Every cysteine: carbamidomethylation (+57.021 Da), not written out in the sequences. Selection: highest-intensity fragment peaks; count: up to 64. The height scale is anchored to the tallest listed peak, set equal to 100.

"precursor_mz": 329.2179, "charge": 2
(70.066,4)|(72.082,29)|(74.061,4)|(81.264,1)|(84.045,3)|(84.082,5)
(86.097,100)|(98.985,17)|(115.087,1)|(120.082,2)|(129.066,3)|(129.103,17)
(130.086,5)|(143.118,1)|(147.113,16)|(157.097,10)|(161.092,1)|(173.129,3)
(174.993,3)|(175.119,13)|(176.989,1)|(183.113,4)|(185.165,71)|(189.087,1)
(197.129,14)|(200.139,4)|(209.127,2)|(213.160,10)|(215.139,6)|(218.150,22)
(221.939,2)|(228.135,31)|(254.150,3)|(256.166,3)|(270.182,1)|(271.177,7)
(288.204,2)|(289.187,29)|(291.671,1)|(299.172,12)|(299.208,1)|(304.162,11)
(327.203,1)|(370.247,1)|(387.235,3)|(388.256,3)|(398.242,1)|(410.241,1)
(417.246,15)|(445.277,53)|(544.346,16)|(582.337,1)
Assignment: LVGVAAK
Probability: 0.99
Next best: none close
Chemical formula: C30H56N8O8
Calculated monoisotopic mass: 656.4221 Da
Precursor error: -1.3 ppm
Matched intensity: 78%
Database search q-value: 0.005
Taxon: Verticillium dahliae
Ion assignments: 72.082 is imm V; 84.082 is imm K-NH3; 86.097 is imm L/I; 129.103 is y1-H2O; 130.086 is y1-NH3; 147.113 is y1; 157.097 is internal VG; 185.165 is a2; 200.139 is y2-H2O; 213.160 is b2; 218.150 is y2; 228.135 is internal GVA; 256.166 is internal VGV; 270.182 is b3; 271.177 is y3-H2O; 289.187 is y3; 299.172 is internal GVAA; 327.203 is internal VGVA; 370.247 is y4-H2O; 388.256 is y4; 445.277 is y5; 544.346 is y6

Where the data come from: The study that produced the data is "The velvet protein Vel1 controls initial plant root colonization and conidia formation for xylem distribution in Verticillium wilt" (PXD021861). Species: Verticillium dahliae JR2. Experimental condition: strain: JR2; material: mycelium; medium: potato dextrose medium; time: 72 h growth; extract: GFP-Trap affinity pull-down. Proteolysis was carried out with trypsin. Instrument of acquisition: Q Exactive HF. The software merged each recognised isotope cluster into one peak at charge 1.